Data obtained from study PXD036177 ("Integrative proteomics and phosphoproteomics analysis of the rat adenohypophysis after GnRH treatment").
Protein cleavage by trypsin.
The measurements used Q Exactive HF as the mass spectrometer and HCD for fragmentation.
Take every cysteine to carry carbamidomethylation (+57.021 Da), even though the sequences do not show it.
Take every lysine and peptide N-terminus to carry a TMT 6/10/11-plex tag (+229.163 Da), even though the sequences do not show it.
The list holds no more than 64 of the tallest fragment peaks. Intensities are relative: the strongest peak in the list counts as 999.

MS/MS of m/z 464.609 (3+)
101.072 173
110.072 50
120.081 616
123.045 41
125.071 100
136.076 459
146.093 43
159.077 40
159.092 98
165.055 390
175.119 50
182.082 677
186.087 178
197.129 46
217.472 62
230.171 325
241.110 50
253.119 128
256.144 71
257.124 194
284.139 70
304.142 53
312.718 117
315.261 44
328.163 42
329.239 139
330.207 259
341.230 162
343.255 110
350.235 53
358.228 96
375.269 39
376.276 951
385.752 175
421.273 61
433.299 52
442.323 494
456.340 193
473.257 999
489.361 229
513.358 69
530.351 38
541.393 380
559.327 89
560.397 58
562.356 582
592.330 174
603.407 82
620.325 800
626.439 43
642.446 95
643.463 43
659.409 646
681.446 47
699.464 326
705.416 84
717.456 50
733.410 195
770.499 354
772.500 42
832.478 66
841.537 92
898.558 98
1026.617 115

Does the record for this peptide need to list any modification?
No, none.

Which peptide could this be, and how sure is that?
QDFLPWK (prob. 99%)

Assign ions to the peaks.
101.07 imm Q, 120.08 imm F, 159.09 imm W, 230.17 cleaved tag, 256.14 int. PW-CO, 284.14 int. PW, 330.21 y3++, 358.23 b1, 376.28 y1, 473.26 b2, 562.36 y2, 592.33 a3, 620.33 b3, 659.41 y3, 705.42 a4, 733.41 b4, 772.50 y4